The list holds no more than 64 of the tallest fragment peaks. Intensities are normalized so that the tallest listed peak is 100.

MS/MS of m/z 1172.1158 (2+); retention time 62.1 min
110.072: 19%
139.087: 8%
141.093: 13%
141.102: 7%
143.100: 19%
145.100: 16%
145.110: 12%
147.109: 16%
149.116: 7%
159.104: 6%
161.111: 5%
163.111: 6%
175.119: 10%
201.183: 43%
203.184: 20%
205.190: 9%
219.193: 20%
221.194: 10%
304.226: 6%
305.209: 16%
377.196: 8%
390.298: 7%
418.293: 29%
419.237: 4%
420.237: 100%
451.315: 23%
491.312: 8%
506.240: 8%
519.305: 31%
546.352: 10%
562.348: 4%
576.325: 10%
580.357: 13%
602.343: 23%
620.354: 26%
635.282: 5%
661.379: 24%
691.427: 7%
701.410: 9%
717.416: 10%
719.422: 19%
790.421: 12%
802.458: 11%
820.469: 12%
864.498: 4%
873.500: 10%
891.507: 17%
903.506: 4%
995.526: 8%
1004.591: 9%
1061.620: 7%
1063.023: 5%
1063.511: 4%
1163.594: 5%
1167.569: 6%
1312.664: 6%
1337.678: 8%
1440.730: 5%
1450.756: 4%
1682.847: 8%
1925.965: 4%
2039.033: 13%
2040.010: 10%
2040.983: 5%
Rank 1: (+304.21)-LQDEIQNMK(+304.21)EEMAR
Assignment confidence: secure, 99%
Modifications: an iTRAQ 8-plex tag on the N-terminus and an iTRAQ 8-plex tag on K9
Elemental formula: C84[13C]14H167N27[15N]2O32S2
Mass error: -0.6 ppm
Intensity explained: 17%
Bond coverage: 10 of 13
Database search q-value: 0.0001
Source protein: Vimentin (VIM, P08670)
Residues: 365-378
Organism: Homo sapiens
Observed mass: 2342.217 Da
Identified fragments:
110.072: 19% = ?
139.087: 8% = ?
141.093: 13% = ?
141.102: 7% = ?
143.100: 19% = ?
145.100: 16% = ?
145.110: 12% = ?
147.109: 16% = ?
149.116: 7% = ?
159.104: 6% = ?
161.111: 5% = ?
163.111: 6% = ?
175.119: 10% = y1
201.183: 43% = ?
203.184: 20% = ?
205.190: 9% = ?
219.193: 20% = ?
221.194: 10% = ?
304.226: 6% = ?
305.209: 16% = ?
377.196: 8% = y3
390.298: 7% = a1
418.293: 29% = b1
419.237: 4% = ?
420.237: 100% = ?
451.315: 23% = ?
491.312: 8% = ?
506.240: 8% = y4
519.305: 31% = ?
546.352: 10% = b2
562.348: 4% = ?
576.325: 10% = ?
580.357: 13% = ?
602.343: 23% = ?
620.354: 26% = ?
635.282: 5% = y5
661.379: 24% = b3
691.427: 7% = ?
701.410: 9% = ?
717.416: 10% = ?
719.422: 19% = ?
790.421: 12% = b4
802.458: 11% = ?
820.469: 12% = ?
864.498: 4% = ?
873.500: 10% = ?
891.507: 17% = ?
903.506: 4% = b5
995.526: 8% = ?
1004.591: 9% = ?
1061.620: 7% = ?
1063.023: 5% = ?
1063.511: 4% = ?
1163.594: 5% = parent-NH3^2+
1167.569: 6% = ?
1312.664: 6% = y8
1337.678: 8% = ?
1440.730: 5% = y9
1450.756: 4% = ?
1682.847: 8% = y11
1925.965: 4% = ?
2039.033: 13% = ?
2040.010: 10% = ?
2040.983: 5% = ?
Likely co-fragmented peptide: (+304.21)-DVTVTAIGIGDMFHEK(+304.21), charge 2, m/z 1171.13; its peaks: y1 451.315, b2 519.305, y2 580.357, b3 620.354, y3 717.416, b4 719.422, b5 820.469, b6 891.507, y5 995.526, b7 1004.591, b8 1061.620, y7 1167.569, y9 1337.678, y10 1450.756

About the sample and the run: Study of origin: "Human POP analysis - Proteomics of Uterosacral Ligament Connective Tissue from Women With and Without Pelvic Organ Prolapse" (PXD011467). This sample is of Homo sapiens origin. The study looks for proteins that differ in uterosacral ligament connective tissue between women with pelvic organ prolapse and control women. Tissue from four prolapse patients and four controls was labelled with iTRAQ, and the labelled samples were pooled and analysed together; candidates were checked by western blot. Recorded for this sample: material: uterosacral ligament connective tissue. Protein digestion was performed with trypsin. Measured on Q Exactive.